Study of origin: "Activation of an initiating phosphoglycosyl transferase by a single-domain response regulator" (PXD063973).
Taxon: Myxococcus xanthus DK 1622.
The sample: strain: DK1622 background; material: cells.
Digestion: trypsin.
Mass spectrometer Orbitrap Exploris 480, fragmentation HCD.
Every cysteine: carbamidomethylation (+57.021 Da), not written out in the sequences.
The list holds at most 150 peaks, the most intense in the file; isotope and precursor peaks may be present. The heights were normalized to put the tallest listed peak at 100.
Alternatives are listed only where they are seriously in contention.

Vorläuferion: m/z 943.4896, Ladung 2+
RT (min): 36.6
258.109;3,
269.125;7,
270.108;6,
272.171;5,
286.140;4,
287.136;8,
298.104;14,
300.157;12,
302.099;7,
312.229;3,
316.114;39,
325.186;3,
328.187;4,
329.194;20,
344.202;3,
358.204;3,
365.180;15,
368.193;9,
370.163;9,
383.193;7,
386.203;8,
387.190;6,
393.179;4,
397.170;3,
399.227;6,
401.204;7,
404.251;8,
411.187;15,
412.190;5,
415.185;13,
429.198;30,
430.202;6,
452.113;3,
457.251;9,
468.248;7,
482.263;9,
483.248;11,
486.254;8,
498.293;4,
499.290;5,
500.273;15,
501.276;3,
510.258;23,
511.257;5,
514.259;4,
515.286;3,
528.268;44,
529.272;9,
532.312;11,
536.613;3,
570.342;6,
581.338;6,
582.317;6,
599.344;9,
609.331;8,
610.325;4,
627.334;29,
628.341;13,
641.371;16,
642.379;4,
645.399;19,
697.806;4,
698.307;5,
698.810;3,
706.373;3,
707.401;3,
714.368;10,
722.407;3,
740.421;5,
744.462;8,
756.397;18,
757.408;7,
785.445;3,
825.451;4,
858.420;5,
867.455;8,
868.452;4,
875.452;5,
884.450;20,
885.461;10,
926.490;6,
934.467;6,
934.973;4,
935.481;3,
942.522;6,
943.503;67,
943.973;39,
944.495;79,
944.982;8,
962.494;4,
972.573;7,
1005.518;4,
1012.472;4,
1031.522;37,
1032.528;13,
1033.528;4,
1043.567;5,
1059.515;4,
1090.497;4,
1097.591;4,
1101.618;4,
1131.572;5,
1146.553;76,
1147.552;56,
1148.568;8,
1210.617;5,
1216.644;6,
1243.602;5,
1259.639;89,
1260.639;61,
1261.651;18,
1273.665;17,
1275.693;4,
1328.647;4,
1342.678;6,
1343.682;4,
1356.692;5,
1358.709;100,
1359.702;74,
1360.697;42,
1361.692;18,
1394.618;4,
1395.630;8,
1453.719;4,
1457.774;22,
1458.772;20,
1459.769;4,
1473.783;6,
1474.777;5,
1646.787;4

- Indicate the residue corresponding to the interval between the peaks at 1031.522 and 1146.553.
  Taking the difference yields 115.031, in agreement with aspartate (D), residue mass 115.027.

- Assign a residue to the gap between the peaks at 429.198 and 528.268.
  The match is valine (V): gap 99.070, residue mass 99.068.

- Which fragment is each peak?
  272.171 = y2 +PR | 329.194 = y3 +G | 457.251 = y4 +Q | 570.342 = y5 +L | 641.371 = y6 +A | 756.397 = y7 +D | 884.450 = y8 +Q | 1031.522 = y9 +F | 1146.553 = y10 +D | 1259.639 = y11 +I | 1358.709 = y12 +V | 1457.774 = y13 +V | 316.114 = b3 +EGE | 429.198 = b4 +L | 528.268 = b5 +V | 627.334 = b6 +V | 740.421 = b7 +I | 298.104 = b3-H2O | 411.187 = b4-H2O | 510.258 = b5-H2O | 609.331 = b6-H2O | 722.407 = b7-H2O | 401.204 = a4 | 500.273 = a5 | 599.344 = a6 | 934.467 = precursor-H2O++ | 300.157 = internal GEL | 312.229 = internal LVV | 328.187 = internal VID | 399.227 = internal GELV | 412.190 = b4-H2O iso1 | 430.202 = b4 iso1 | 501.276 = a5 iso1 | 511.257 = b5-H2O iso1 | 529.272 = b5 iso1 | 628.341 = b6 iso1 | 642.379 = y6 iso1 | 885.461 = y8 iso1 | 934.973 = precursor-H2O++ iso1 | 935.481 = precursor-H2O++ iso2 | 1032.528 = y9 iso1 | 1033.528 = y9 iso2 | 1147.552 = y10 iso1 | 1260.639 = y11 iso1 | 1261.651 = y11 iso2 | 1359.702 = y12 iso1 | 1458.772 = y13 iso1 | 1459.769 = y13 iso2

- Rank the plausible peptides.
  1. EGELVVIDFQDALQGPR, 0.99
Likely interfering peptide: ANTVIGSSIVIDGEISGDEDLVIQGTVK (3+, m/z 943.83): 287.136 = b3 | 386.203 = b4 | 404.251 = y4 | 499.290 = b5 | 532.312 = y5 | 744.462 = y7 | 942.522 = b10 | 972.573 = y9 | 1101.618 = y10 | 1216.644 = y11 | 1273.665 = y12 | 1356.692 = b14 | 1360.697 = y13 | 1473.783 = y14